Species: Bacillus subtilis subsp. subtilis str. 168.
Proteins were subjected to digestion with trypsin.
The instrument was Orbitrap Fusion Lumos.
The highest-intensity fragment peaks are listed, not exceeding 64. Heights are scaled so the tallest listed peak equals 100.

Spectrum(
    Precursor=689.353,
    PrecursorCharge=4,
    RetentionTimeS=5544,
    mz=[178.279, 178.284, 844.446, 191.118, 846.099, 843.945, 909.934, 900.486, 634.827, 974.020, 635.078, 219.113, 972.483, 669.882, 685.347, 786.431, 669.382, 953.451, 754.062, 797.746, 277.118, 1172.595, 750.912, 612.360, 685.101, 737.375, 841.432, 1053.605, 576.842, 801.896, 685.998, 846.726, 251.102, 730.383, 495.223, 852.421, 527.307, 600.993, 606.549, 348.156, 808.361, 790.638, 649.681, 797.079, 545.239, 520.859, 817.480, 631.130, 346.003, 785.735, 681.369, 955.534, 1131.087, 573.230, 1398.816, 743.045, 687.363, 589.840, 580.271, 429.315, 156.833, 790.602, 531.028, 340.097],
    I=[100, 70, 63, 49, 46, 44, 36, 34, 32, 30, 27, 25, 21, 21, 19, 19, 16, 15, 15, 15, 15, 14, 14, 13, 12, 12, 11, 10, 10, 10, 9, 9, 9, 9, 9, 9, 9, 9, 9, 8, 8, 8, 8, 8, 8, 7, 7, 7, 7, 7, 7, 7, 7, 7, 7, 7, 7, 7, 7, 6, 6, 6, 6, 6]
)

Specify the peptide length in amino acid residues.
Its length is 24 residues.

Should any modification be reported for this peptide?
Negative.

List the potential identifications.
AFFEANQFLDAYNAVVHALHHLAR, probability 0.99

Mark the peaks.
a2 191.12, b2 219.11, internal-FEA 348.16, b4 495.22, y9(2+) 527.31, y10(2+) 576.84, y11(2+) 612.36, y22(4+) 634.83, y22(4+) 13C 635.08, y17(3+) 649.68, y12(2+) 669.38, y12(2+) 13C 669.88, precursor-NH3(4+) 685.10, precursor-NH3(4+) 13C 685.35, y19(3+) 730.38, y13(2+) 750.91, y20(3+) 754.06, y14(2+) 786.43, y21(3+) 797.08, b7 808.36, y7 817.48, y15(2+) 843.95, y15(2+) 13C 844.45, y22(3+) 846.10, y16(2+) 900.49, y17(2+) 974.02, y9 1053.61